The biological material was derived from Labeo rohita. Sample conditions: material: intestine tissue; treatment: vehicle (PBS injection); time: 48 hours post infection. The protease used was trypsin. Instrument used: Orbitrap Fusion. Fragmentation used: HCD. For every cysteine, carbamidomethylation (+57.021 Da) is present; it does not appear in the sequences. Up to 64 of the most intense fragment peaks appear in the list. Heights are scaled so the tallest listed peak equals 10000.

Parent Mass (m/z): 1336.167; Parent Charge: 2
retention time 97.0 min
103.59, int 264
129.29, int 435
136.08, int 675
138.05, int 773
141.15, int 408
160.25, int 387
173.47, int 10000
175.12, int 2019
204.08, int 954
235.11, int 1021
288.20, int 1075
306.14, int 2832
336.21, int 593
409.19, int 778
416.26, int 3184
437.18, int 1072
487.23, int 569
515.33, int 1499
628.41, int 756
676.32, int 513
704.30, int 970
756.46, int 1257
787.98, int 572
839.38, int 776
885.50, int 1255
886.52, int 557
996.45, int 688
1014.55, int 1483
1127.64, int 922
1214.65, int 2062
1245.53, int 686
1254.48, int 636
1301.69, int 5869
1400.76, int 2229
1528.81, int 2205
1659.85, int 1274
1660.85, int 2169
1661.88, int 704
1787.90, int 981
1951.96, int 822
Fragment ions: 1301.69 y(11); 416.26 y(3); 306.14 b(3); 1400.76 y(12); 1528.81 y(13); 1660.85 y(14) isotope; 1214.65 y(10); 175.12 y(1); 515.33 y(4); 1014.55 y(8); 1659.85 y(14); 756.46 y(6); 885.50 y(7); 288.20 y(2); 437.18 b(4); 235.11 b(2); 1787.90 y(15); 704.30 b(7)-NH3; 1127.64 y(9); 409.19 a(4); 628.41 y(5); 136.08 Imm-Y; 487.23 int QMQV
Best hit: YAAMLNGYQMQVSSLEEQLVQLR (99%)
Molecular formula: C116H187N31O37S2; Protein's organism: Labeo rohita; Neutral mass: 2670.319 Da